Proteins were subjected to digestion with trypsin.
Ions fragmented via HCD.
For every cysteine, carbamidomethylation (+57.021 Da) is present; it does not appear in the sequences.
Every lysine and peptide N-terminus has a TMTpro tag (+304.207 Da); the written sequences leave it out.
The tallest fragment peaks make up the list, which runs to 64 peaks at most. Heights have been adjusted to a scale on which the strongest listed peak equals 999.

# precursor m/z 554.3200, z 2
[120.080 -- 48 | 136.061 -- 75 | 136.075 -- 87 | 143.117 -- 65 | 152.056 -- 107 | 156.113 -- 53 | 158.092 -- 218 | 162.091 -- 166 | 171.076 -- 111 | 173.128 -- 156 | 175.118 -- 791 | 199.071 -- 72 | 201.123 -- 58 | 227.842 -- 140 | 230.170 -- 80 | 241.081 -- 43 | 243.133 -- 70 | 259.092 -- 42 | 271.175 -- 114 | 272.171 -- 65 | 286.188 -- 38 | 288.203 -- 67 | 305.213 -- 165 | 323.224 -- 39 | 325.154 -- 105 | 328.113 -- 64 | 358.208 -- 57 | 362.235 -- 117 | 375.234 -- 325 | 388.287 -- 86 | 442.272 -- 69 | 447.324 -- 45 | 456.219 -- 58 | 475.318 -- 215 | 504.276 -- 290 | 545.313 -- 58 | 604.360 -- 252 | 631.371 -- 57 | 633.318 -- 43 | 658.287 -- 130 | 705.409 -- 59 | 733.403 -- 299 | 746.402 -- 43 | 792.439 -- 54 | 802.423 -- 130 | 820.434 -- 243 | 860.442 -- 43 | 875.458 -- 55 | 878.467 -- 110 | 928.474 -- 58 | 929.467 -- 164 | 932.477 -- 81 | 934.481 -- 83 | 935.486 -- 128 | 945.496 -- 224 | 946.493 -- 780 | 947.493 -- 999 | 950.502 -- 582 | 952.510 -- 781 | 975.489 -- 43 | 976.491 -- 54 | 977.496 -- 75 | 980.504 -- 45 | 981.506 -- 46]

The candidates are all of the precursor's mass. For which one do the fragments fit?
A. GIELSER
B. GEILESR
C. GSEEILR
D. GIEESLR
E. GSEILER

Answer D: GIEESLR. Matched b and y ions stand at 7 for A, 5 for B, 5 for C, 11 for D and 3 for E.

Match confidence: high
Peak identities: 158.092 is y1-NH3 | 175.118 is y1 | 271.175 is y2-NH3 | 288.203 is y2 | 305.213 is tag ion | 358.208 is y3-NH3 | 362.235 is b1 | 375.234 is y3 | 447.324 is a2 | 475.318 is b2 | 504.276 is y4 | 545.313 is precursor-H2O²⁺ | 604.360 is b3 | 633.318 is y5 | 705.409 is a4 | 733.403 is b4 | 746.402 is y6 | 792.439 is a5 | 802.423 is b5-H2O | 820.434 is b5